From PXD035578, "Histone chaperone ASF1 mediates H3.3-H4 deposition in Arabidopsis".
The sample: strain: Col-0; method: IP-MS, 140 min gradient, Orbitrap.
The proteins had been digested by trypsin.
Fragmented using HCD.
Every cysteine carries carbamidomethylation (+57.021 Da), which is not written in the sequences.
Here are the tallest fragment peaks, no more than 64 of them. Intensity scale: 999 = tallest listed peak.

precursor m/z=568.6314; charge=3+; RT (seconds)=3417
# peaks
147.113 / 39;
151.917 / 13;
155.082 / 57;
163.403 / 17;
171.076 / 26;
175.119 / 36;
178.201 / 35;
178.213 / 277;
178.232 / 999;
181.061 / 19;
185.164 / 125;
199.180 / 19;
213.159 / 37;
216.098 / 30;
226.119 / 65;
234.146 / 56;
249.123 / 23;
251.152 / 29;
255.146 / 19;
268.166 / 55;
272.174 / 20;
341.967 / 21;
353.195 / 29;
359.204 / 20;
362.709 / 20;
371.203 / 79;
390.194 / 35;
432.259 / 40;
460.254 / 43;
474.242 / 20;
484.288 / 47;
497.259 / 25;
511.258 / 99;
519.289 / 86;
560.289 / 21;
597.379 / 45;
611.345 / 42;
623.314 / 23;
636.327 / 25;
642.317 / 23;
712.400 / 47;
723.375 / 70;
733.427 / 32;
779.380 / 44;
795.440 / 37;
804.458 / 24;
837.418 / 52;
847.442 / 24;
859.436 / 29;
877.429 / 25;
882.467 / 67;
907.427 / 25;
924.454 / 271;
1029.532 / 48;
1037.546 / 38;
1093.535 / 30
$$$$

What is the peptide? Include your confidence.
TNKPGIFSM(ox)DILHSK 99%

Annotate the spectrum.
147.113	y1
216.098	b2
234.146	y2
353.195	y3-H2O
371.203	y3
484.288	y4
597.379	y5
611.345	b6
623.314	y11-H2O(2+)
712.400	y6
795.440	y7-CH4SO
859.436	y7
882.467	y8-CH4SO
1029.532	y9-CH4SO
1093.535	y9
Apparently also in the isolation window: VLSNGFSSLGR [z=2] - y1 175.119, b2 213.159, y4 432.259, y5 519.289, y7 723.375, y8 837.418, y9 924.454